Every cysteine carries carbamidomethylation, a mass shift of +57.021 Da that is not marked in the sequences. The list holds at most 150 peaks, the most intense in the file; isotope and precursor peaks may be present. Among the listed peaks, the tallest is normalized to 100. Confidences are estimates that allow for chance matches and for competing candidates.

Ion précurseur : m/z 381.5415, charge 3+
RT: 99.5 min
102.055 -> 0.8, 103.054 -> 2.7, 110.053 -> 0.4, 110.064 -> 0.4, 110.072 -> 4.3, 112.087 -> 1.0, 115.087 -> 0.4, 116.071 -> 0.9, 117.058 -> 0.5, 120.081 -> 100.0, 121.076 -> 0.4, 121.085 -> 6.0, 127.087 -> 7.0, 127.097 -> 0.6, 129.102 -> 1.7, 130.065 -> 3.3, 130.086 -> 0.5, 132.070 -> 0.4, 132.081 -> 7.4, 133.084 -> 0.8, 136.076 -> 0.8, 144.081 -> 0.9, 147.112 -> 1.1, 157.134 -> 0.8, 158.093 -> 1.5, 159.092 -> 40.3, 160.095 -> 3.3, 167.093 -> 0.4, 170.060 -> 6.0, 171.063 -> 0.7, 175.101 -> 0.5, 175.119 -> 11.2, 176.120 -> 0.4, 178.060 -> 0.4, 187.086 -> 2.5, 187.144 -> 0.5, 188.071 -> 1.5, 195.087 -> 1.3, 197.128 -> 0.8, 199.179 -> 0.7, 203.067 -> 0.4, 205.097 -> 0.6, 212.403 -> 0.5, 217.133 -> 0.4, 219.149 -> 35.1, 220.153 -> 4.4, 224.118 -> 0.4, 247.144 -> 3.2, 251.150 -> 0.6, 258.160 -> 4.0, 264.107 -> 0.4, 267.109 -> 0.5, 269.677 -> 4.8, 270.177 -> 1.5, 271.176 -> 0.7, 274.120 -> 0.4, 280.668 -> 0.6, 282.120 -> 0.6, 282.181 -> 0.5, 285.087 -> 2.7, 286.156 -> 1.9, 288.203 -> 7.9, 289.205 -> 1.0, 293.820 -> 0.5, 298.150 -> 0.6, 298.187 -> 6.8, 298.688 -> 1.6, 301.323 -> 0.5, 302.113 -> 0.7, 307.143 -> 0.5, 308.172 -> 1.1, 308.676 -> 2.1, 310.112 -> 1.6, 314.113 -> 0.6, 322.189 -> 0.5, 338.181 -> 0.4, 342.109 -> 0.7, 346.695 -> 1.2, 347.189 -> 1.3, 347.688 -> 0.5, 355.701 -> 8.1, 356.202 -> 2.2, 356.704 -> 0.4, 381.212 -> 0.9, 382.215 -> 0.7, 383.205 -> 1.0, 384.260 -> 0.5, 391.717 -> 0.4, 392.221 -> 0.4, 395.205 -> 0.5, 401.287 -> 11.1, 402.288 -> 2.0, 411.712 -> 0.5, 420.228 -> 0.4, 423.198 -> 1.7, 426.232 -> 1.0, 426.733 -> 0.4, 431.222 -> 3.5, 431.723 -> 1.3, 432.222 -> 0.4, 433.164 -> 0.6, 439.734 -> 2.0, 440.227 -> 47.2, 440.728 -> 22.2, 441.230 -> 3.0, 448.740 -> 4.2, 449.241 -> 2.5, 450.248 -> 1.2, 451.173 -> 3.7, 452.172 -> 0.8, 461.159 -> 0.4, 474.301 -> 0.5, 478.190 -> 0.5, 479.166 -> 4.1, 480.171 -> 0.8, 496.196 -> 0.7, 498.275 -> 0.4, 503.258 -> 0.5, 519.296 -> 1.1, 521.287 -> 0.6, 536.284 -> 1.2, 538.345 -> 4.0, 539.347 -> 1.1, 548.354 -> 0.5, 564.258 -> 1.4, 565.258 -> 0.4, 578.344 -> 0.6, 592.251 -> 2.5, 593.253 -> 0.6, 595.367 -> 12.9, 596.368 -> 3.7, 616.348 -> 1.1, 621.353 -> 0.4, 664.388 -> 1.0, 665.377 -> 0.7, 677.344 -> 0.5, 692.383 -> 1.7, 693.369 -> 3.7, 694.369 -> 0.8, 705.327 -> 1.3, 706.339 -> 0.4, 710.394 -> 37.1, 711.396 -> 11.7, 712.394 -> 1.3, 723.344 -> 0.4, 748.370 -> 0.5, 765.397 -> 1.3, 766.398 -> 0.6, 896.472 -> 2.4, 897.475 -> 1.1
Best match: FVWN(deam)GHLLR
Reliability: 99%
Alternatives: none found
Monoisotopic mass: 1141.6033 Da | Error: -0.5 ppm | Matched intensity: 80% | Protein match: Phosphatidylinositol-3-phosphatase SAC1 (Sacm1l, Q9EP69) | Species: Mus musculus | Neutral mass: 1141.603 Da
Identified fragments: 120.081 = imm F, 440.227 = y7-NH3++, 159.092 = imm W, 710.394 = y6, 219.149 = a2, 440.728 = y7-NH3++ isotope, 595.367 = y5, 711.396 = y6 isotope, 175.119 = y1, 401.287 = y3, 355.701 = y6++, 288.203 = y2, 298.187 = y5++, 121.085 = imm F isotope, 269.677 = y4++, 220.153 = a2 isotope, 110.072 = imm H, 448.740 = y7++, 538.345 = y4, 258.160 = internal VW-CO, 596.368 = y5 isotope, 693.369 = y6-NH3, 160.095 = imm W isotope, 247.144 = b2, 441.230 = y7-NH3++ 2nd isotope, 449.241 = y7++ isotope, 896.472 = y7, 356.202 = y6++ isotope, 402.288 = y3 isotope, 286.156 = internal VW, 423.198 = internal N(deam)GHL, 298.688 = y5++ isotope, 310.112 = internal N(deam)GH, 158.093 = y1-NH3, 270.177 = y4++ isotope, 347.189 = y6-NH3++, 712.394 = y6 2nd isotope, 195.087 = internal GH, 897.475 = y7 isotope, 308.172 = internal GHL, 539.347 = y4 isotope, 289.205 = y2 isotope, 112.087 = imm R-NH3, 694.369 = y6-NH3 isotope, 271.176 = y2-NH3, 302.113 = internal WN(deam), 496.196 = internal WN(deam)GH, 578.344 = y5-NH3, 251.150 = internal HL, 384.260 = y3-NH3, 347.688 = y6-NH3++ isotope, 498.275 = y8++, 176.120 = y1 isotope, 167.093 = internal GH-CO, 274.120 = internal WN(deam)-CO, 356.704 = y6++ 2nd isotope

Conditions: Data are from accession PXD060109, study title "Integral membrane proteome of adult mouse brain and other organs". The sample material stems from Mus musculus. Conditions of this sample: genotype: wild type; material: heart; extract: integral membrane fraction (carbonate-extracted); time: adult. The protein sample was treated with trypsin for digestion.